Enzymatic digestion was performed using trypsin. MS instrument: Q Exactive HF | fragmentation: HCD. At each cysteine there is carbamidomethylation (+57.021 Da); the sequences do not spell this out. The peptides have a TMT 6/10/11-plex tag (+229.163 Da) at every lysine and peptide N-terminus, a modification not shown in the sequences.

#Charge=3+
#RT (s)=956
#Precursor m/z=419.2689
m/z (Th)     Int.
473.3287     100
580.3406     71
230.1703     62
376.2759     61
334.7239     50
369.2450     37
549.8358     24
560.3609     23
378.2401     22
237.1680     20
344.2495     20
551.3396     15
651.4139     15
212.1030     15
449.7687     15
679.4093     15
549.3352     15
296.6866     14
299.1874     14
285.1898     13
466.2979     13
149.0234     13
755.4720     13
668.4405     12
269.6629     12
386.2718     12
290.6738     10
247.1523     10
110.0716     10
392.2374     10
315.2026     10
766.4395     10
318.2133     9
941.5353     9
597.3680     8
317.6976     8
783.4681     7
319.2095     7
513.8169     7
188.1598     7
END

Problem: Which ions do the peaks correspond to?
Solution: int PN 212.1030; tag ion 230.1703; y2^2 237.1680; b3-NH3^2 290.6738; b3^2 299.1874; y1 376.2759; b1 386.2718; b5^2 392.2374; b2-NH3 466.2979; y2 473.3287; y3 560.3609; b3-NH3 580.3406; b3 597.3680; b4-NH3 679.4093; a5 755.4720; b5-NH3 766.4395; b5 783.4681

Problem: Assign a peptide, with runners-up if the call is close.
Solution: RPNVSPK (confidence 99%)

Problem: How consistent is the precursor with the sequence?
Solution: The m/z calculates to 419.2677, so the error is +2.8 ppm.

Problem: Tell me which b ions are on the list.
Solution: b1, b3 and b5.

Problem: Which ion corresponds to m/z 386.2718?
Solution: m/z: 386.2718 | Ion: b1 | Description: the first residue (R), charge 1+

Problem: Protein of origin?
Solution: Cell growth-regulating nucleolar protein (LYAR, Q9NX58), residues 87 to 93.